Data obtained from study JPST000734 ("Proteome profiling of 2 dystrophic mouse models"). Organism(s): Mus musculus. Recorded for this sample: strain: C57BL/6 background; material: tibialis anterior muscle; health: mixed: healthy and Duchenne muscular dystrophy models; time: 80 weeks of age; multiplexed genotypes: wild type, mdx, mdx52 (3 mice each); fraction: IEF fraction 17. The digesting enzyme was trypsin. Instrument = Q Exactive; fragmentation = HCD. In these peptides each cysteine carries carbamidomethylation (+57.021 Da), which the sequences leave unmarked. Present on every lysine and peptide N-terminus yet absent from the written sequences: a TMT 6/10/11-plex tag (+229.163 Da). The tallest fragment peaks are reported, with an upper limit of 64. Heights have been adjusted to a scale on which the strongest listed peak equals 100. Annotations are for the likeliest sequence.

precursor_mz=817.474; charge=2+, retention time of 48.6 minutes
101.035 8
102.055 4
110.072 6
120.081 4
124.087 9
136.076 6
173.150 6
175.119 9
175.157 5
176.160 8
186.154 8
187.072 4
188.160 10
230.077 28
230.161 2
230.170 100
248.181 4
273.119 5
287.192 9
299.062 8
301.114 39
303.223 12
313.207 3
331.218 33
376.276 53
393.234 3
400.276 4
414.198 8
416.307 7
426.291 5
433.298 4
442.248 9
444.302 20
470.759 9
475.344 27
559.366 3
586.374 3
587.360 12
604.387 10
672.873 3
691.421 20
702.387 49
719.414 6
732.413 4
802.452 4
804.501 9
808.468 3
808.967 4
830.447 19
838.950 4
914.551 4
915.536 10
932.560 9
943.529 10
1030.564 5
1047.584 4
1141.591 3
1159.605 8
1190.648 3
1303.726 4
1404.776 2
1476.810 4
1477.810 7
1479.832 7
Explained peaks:
376.276 y1 +K
475.344 y2 +V
604.387 y3 +E
691.421 y4 +S
804.501 y5 +L
932.560 y6 +Q
1047.584 y7 +D
1190.648 y8 +E[Methyl]
1303.726 y9 +L
331.218 b1 +T
444.302 b2 +L
587.360 b3 +E[Methyl]
702.387 b4 +D
830.447 b5 +Q
943.529 b6 +L
1030.564 b7 +S
1159.605 b8 +E
586.374 y3-H2O
914.551 y6-H2O
915.536 y6-NH3
426.291 b2-H2O
1141.591 b8-H2O
303.223 a1
416.307 a2
559.366 a3
802.452 a5
808.468 prec-H2O++
808.967 prec-NH3++
102.055 imm. E
230.170 intact tag
Rank 1: TLE[Methyl]DQLSEVK (prob. 90%)
Molecular formula: C66[13C]8H126N14[15N]2O24 | Organism: Mus musculus | Precursor neutral mass: 1632.933 Da